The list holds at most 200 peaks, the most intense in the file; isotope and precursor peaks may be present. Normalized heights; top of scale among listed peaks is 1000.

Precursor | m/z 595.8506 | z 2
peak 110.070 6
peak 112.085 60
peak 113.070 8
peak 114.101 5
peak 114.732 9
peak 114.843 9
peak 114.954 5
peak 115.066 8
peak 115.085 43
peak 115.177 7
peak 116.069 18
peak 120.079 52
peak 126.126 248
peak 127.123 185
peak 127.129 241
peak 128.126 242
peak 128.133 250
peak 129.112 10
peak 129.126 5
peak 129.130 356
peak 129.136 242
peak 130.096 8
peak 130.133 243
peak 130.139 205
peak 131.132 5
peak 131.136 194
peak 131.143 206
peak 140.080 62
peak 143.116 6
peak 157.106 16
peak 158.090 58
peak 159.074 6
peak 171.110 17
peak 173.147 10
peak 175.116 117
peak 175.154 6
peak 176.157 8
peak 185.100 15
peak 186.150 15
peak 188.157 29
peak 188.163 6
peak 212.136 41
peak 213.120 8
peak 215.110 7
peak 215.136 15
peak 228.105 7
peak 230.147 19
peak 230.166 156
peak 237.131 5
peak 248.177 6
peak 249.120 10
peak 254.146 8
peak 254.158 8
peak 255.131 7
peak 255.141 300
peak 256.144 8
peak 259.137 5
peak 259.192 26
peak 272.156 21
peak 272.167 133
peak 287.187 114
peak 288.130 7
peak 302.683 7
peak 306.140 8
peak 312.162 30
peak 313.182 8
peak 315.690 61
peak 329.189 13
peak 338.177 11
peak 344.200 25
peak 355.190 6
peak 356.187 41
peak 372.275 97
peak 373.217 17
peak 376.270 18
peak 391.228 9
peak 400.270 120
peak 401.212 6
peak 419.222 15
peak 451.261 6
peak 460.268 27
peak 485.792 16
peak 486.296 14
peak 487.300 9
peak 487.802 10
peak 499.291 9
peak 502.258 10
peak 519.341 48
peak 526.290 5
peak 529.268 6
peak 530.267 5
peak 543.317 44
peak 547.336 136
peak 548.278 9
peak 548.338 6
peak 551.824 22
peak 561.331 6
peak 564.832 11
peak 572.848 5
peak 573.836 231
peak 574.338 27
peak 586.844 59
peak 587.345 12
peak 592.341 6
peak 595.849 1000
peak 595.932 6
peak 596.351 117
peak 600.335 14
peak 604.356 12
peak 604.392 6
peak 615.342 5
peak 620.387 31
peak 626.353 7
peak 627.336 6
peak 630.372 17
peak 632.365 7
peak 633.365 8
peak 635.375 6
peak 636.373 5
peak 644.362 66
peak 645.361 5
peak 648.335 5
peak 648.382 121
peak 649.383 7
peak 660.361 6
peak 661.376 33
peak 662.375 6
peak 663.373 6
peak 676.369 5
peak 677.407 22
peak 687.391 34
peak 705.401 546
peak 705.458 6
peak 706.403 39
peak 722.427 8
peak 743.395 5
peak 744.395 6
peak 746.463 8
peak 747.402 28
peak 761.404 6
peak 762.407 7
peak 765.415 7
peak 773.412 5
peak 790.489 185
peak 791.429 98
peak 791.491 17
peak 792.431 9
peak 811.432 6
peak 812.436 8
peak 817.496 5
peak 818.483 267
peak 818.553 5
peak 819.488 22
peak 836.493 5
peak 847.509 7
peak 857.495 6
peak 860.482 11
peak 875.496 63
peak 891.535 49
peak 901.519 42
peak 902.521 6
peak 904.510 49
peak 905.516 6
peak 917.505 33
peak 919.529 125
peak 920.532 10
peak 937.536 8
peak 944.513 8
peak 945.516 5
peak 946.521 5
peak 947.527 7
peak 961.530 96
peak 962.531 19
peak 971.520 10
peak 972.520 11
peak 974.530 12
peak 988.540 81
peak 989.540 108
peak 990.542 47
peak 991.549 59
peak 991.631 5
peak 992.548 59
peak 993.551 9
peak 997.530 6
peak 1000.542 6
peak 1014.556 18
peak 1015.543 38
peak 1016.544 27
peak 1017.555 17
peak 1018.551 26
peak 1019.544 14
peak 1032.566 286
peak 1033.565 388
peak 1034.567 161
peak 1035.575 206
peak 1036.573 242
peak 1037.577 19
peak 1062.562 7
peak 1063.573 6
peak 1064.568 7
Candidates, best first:
* [+229.1629]-GLFTGLTPR: 99%
Formula: C52[13C]4H92N13[15N]O14; Mass error: -13.0 ppm; Cleavages seen: 8 of 8; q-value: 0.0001; Taxon: Mus musculus
Explained peaks: 595.849 precursor++, 705.401 b5+, 129.130 reporter ion, 255.141 y2-NH3+, 818.483 b6+, 128.133 reporter ion, 126.126 reporter ion, 130.133 reporter ion, 128.126 reporter ion, 129.136 reporter ion, 127.129 reporter ion, 131.143 reporter ion, 130.139 reporter ion, 131.136 reporter ion, 790.489 a6+, 127.123 reporter ion, 230.166 cleaved tag, 547.336 b3+, 272.167 y2+, 919.529 b7+, 648.382 b4+, 400.270 b2+, 596.351 precursor++ 13C, 175.116 y1+, 287.187 b1+, 791.429 y7+, 372.275 a2+, 644.362 y6+, 112.085 R-NH3 immonium, 586.844 precursor-H2O++, 158.090 y1-NH3+, 120.079 F immonium, 904.510 y8+, 891.535 a7+, 519.341 a3+, 543.317 y5+, 901.519 b7-H2O+, 356.187 y3-NH3+, 706.403 b5+ 13C, 687.391 b5-H2O+, 620.387 a4+, 259.192 a1+, 819.488 b6+ 13C, 677.407 a5+, 272.156 internal TGL, 630.372 b4-H2O+, 373.217 y3+, 791.491 a6+ 13C, 171.110 internal GL, 157.106 y1-H2O+, 215.136 internal LT, 419.222 internal LFTG, 587.345 precursor-H2O++ 13C, 920.532 b7+ 13C, 249.120 internal FT, 129.112 R immonium, 792.431 y7+ 13C, 306.140 internal FTG, 254.158 y2-H2O+, 254.146 internal TGL-H2O, 256.144 y2-NH3+ 13C, 649.383 b4+ 13C, 288.130 internal FTG-H2O, 626.353 y6-H2O+, 159.074 internal TG, 548.338 b3+ 13C, 143.116 internal GL-CO, 902.521 b7-H2O+ 13C, 627.336 y6-NH3+, 905.516 y8+ 13C, 645.361 y6+ 13C, 526.290 y5-NH3+, 129.126 reporter ion, 773.412 y7-H2O+, 131.132 reporter ion

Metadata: Sample origin: Mus musculus. Recorded for this sample: run type: fraction series; material: striatum; mixed conditions: vehicle + L-dopa and sitagliptin + L-dopa; fraction: fraction 01. The digesting enzyme was trypsin. Setup: Orbitrap Exploris 240, HCD.